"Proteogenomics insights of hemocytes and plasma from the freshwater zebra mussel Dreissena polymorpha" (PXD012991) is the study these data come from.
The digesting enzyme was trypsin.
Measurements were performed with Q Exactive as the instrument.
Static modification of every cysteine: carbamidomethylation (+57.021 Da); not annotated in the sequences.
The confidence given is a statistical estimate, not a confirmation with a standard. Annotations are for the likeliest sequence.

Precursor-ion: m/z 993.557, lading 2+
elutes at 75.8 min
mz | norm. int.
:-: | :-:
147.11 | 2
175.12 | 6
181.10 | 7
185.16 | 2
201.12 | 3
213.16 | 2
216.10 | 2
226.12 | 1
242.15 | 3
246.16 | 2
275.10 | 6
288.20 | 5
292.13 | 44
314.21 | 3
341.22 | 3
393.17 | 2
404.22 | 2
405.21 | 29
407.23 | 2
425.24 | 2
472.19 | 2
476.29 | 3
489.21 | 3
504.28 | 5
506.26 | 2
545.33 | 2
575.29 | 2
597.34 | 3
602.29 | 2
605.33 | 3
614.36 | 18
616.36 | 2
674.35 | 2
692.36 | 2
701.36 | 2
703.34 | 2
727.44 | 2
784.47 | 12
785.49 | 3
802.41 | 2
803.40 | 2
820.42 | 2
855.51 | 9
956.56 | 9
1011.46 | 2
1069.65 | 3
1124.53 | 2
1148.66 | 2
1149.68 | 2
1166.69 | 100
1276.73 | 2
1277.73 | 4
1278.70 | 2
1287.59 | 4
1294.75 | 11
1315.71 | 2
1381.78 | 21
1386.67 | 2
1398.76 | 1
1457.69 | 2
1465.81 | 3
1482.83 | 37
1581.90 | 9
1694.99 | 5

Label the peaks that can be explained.
175.12 y1
246.16 y2
404.22 y4
614.36 y6
727.44 y7
784.47 y8
855.51 y9
956.56 y10
1069.65 y11
1166.69 y12
1294.75 y13
1381.78 y14
1482.83 y15
1581.90 y16
1694.99 y17
292.13 b2
405.21 b3
504.28 b4
605.33 b5
692.36 b6
820.42 b7
597.34 y6-NH3
1276.73 y13-H2O
1277.73 y13-NH3
1465.81 y15-NH3
275.10 b2-NH3
674.35 b6-H2O
802.41 b7-H2O
803.40 b7-NH3
185.16 int(LV-CO)
201.12 int(VT)
213.16 int(LV)
216.10 int(SQ)
226.12 int(QP)
242.15 int(QL)
314.21 int(LVT)
341.22 int(QLV)

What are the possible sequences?
YQLVTSQPLTAGLPLSAAR
Probability correct: 99%
Close rivals: none

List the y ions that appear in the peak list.
y1, y2, y4, y6, y7, y8, y9, y10, y11, y12, y13, y14, y15, y16 and y17.

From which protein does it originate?
RRM domain-containing protein (DPMN_181883, A0A9D4DEH4), residues 289 to 307.

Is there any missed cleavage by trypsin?
Missed cleavages: none.